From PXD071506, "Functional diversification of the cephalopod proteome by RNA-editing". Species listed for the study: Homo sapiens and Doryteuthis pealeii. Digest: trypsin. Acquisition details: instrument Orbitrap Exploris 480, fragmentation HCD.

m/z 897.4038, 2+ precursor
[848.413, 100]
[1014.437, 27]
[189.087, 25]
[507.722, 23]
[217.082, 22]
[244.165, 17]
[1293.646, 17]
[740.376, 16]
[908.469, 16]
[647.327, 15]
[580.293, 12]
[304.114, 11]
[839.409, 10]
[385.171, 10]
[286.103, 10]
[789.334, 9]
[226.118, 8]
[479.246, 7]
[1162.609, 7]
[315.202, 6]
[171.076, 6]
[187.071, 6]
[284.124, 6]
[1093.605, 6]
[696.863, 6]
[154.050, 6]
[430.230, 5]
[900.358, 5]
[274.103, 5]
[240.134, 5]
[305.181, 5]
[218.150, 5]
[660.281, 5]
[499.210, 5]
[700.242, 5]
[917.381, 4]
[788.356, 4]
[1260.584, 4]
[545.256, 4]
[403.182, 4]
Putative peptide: SESVMS[Phospho]GKSQITSSSAK [high]
Mods: phosphorylation on S6; Formula: C68H121N20O32PS; Precursor mass error: +0.9 ppm; Explained intensity: 64%; Bond coverage: 9 of 16; Protein: Neurofilament protein (NF220, Q25388); Location: 826-842; Measured neutral mass: 1792.793 Da
Identified fragments:
189.09 → a2
217.08 → b2
218.15 → y2
286.10 → b3-H2O
304.11 → b3
305.18 → y3
385.17 → b4-H2O
403.18 → b4
430.23 → internal-SQIT
479.25 → y5
580.29 → y6
647.33 → y13-H3PO4²⁺
696.86 → y14-H3PO4²⁺
740.38 → y15-H3PO4²⁺
788.36 → b8-H3PO4
848.41 → p-H3PO4²⁺
908.47 → y9
1162.61 → y12-H3PO4
1260.58 → y12
1293.65 → y13-H3PO4